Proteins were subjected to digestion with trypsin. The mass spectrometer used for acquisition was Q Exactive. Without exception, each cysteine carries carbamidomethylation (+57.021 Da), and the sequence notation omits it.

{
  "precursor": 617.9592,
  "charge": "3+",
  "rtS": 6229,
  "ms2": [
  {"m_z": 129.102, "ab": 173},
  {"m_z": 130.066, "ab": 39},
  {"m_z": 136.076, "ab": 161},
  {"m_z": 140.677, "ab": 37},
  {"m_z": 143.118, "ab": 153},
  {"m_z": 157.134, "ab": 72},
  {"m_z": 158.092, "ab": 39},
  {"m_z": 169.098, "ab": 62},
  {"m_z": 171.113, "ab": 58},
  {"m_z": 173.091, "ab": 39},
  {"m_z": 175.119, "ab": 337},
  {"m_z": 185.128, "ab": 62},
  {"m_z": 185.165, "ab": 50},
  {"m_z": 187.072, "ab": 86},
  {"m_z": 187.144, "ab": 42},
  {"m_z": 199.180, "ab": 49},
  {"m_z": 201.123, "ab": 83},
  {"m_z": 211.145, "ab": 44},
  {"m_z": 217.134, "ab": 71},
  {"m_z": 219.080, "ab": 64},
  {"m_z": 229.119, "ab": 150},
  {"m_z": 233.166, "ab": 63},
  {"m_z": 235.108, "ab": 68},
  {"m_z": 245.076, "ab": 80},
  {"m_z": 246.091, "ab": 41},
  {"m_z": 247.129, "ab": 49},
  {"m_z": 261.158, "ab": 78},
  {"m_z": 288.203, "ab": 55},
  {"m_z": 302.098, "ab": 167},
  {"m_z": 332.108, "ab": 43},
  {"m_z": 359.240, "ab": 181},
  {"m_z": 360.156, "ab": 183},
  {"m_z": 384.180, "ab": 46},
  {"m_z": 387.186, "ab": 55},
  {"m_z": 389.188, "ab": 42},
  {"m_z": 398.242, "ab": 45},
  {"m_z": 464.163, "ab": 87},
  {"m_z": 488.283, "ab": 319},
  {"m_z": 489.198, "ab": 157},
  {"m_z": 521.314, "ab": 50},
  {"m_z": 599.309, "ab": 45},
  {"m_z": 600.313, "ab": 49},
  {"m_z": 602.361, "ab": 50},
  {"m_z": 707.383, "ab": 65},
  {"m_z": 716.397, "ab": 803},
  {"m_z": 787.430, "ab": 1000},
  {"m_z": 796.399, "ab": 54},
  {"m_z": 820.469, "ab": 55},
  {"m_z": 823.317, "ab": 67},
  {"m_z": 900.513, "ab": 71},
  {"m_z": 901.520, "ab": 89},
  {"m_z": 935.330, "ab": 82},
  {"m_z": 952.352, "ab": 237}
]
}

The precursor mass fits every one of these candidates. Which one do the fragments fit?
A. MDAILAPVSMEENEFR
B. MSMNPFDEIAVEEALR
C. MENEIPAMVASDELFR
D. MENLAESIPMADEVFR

The answer is B. b and y ions matched in the spectrum: 1 for A, 11 for B, 2 for C and 2 for D.

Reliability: very high
Peak annotations: 143.118 internal AV-CO, 157.134 internal IA-CO, 158.092 y1-NH3, 171.113 internal AV, 175.119 y1, 185.128 internal IA, 201.123 internal VE-CO, 219.080 b2, 229.119 internal VE, 245.076 internal DE, 246.091 internal MN, 288.203 y2, 332.108 b3-H2O, 359.240 y3, 360.156 internal PFD, 464.163 b4, 488.283 y4, 489.198 internal PFDE, 599.309 y5-H2O, 716.397 y6, 787.430 y7, 823.317 b7, 900.513 y8, 935.330 b8-NH3, 952.352 b8